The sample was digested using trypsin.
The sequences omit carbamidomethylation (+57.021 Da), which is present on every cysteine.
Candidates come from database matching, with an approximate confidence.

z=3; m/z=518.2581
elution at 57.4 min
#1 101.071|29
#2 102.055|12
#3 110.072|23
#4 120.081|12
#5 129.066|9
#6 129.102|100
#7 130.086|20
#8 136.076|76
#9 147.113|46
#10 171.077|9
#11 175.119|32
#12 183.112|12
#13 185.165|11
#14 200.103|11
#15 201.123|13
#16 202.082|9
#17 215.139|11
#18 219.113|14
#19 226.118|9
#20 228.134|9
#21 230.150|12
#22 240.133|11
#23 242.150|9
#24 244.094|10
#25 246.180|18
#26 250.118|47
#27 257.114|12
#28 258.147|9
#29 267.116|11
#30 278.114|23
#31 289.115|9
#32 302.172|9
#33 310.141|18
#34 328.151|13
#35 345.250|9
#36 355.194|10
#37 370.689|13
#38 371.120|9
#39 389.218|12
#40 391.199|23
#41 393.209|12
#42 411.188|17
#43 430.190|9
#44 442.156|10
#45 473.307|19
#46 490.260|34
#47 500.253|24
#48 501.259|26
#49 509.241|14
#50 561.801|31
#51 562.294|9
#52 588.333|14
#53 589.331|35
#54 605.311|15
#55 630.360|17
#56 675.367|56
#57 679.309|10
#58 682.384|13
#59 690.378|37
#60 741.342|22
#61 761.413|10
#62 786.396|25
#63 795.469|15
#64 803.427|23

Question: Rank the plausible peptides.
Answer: NYISNSAQSN[+0.9840]GAVVK
ID confidence: 0.99

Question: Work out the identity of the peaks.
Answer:
101.071 → imm(Q)
129.102 → y1-18
130.086 → y1-17
136.076 → imm(Y)
147.113 → y1
228.134 → internal-GAV
244.094 → internal-N[+0.9840]GA
246.180 → y2
250.118 → a2
278.114 → b2
289.115 → internal-SNS
345.250 → y3
391.199 → b3
393.209 → y8-18(2+)
473.307 → y5
588.333 → y6
675.367 → y7
679.309 → b6
786.396 → y8-17
803.427 → y8

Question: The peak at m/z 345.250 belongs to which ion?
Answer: At m/z 345.250 the ion is y3, which denotes the last 3 residues (VVK), charge 1+.

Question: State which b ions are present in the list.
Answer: b2, b3 and b6.

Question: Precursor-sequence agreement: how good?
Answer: A theoretical m/z of 518.2582 puts the error at -0.3 ppm.